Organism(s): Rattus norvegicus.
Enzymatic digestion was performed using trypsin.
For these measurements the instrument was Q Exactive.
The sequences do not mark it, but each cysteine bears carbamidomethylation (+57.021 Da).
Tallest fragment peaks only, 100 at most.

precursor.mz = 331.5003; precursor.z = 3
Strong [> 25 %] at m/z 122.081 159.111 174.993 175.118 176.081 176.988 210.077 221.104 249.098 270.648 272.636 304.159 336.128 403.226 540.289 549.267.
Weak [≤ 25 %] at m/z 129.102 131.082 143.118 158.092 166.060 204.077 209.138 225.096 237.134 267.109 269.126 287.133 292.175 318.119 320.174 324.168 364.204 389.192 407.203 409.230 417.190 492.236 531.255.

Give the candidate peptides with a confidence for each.
1. EHSVHVER	confident, 99%

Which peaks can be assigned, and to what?
y1 175.118, y2 304.159, y3 403.226, y4 540.289, y4²⁺ 270.648, b2 267.109, y1-NH3 158.092, y2-NH3 287.133, b2-H2O 249.098, b3-H2O 336.128, int(HSV) 324.168